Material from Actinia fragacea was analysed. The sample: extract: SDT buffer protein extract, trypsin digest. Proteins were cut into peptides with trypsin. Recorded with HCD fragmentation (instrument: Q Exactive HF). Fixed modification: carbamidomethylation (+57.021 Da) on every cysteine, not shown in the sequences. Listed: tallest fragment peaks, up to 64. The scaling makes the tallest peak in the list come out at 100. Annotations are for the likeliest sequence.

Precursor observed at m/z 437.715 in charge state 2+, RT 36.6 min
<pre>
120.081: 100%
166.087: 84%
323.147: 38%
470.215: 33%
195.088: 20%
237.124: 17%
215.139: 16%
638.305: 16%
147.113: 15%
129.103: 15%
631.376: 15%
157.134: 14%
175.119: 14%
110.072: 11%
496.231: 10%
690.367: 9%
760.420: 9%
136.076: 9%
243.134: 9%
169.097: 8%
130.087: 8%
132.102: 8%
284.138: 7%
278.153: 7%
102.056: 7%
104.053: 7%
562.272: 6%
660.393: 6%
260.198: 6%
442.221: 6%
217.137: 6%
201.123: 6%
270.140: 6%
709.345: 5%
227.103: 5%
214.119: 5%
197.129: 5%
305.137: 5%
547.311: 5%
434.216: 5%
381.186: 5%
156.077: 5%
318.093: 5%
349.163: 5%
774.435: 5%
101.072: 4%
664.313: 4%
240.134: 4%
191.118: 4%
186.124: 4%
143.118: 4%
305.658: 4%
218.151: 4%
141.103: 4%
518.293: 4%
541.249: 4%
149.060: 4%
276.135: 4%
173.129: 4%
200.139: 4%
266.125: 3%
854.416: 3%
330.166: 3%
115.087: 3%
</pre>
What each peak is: 120.08: imm. F, 166.09: y(1), 323.15: b(3), 470.22: b(4), 195.09: b(2), 237.12: y(2), 638.31: b(6), 110.07: imm. H, 169.10: int. PA, 284.14: b(5)++, 442.22: a(4), 709.35: b(7), 305.14: b(3)-H2O, 101.07: imm. Q, 240.13: int. PAA, 141.10: int. PA-CO, 276.14: int. QF, 266.13: int. HQ
Top candidate: GHQFPAAF (confidence 98%)
Molecular formula: C42H55N11O10; Theoretical neutral mass: 873.4133 Da; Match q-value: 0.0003; Measured neutral mass: 873.415 Da; Order not shown by the fragments: G1-H2